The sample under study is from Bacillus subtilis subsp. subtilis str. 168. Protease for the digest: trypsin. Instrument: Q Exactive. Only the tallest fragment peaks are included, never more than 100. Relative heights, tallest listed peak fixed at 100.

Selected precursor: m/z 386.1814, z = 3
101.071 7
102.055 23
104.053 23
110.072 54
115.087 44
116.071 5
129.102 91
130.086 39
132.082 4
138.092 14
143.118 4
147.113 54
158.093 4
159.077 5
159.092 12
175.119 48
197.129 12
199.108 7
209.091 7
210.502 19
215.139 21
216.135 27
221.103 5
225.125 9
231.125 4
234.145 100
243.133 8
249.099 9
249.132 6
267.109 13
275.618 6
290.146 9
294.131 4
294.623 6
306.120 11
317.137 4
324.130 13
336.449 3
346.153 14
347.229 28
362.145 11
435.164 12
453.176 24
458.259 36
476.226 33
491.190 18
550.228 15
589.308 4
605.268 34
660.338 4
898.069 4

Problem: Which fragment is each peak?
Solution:
* 147.11 = y1
* 234.15 = y2
* 347.23 = y3
* 324.13 = b3
* 453.18 = b4
* 550.23 = b5
* 275.62 = b5++
* 129.10 = y1-H2O
* 130.09 = y1-NH3
* 216.14 = y2-H2O
* 458.26 = y4-H2O
* 589.31 = y5-H2O
* 306.12 = b3-H2O
* 435.16 = b4-H2O
* 159.08 = a2
* 215.14 = internal EI-CO
* 225.13 = internal EI-H2O
* 243.13 = internal EI
* 249.10 = internal EH-H2O
* 267.11 = internal EH
* 102.06 = Imm-E
* 104.05 = Imm-M
* 110.07 = Imm-H

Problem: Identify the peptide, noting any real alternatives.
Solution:
#1 GEHEPMEISK, probability 99%

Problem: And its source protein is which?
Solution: Galactose-1-phosphate uridylyltransferase (galT, P39575), residues 230 to 239.

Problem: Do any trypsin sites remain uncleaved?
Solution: None present.